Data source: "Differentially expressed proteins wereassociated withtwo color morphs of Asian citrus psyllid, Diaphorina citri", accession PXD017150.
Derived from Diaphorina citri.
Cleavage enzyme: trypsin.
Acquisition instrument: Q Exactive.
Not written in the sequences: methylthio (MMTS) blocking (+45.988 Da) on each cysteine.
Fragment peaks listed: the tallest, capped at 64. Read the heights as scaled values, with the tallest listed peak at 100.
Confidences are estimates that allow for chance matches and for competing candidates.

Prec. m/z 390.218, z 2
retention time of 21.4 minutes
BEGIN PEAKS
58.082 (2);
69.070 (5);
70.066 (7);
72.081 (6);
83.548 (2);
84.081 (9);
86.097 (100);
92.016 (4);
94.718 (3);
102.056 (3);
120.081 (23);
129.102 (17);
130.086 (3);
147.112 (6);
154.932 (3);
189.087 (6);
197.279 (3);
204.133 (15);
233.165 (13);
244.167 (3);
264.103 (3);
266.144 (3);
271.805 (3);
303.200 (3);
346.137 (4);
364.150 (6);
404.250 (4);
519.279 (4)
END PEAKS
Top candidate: IFDTVGK
Assignment confidence: 0.99
Other candidates: none
Modifications: none; Elemental formula: C36H58N8O11; Theoretical neutral mass: 778.4225 Da; Bond coverage: 5 of 6; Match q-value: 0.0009; Organism: Diaphorina citri; Residues whose order the peaks leave open: I1-F2
Fragment annotation:
immonium V: 72.081
immonium K-NH3: 84.081
immonium L/I: 86.097
immonium F: 120.081
y1-H2O: 129.102
y1-NH3: 130.086
y1: 147.112
y2: 204.133
a2: 233.165
y3: 303.200
int. FDT-H2O: 346.137
int. FDT: 364.150
y4: 404.250
y5: 519.279